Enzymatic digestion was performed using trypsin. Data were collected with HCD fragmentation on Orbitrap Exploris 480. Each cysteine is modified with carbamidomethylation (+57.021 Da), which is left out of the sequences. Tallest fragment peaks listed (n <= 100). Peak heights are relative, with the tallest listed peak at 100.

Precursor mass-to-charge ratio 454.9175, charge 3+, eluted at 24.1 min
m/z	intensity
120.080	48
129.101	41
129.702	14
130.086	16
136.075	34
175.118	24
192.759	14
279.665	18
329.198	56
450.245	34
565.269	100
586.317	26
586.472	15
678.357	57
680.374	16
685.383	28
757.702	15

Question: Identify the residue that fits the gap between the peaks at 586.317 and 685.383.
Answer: Difference 99.066, in line with valine (V) (residue mass 99.068).

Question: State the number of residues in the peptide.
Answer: The peptide is 11 residues long.

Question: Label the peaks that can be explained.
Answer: 175.118 y1 +R; 450.245 y3 +QF; 565.269 y4 +D; 678.357 y5 +L; 129.101 b2++ +KK; 586.317 b5 +EEA; 685.383 b6 +V; 120.080 F immonium

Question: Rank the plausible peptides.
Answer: KKEEAVLDQFR, near certain, 99%

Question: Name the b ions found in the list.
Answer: b2, b5 and b6.

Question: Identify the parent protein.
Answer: NF-kappa-B-activating protein C-terminal domain-containing protein (let-504, Q966L6), residues 484 to 494.

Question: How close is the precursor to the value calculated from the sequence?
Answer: theoretical_mz=454.9174; error=+0.3 ppm.

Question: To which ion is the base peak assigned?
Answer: At m/z 565.269: y4, corresponding to the last 4 residues (DQFR), charge 1+.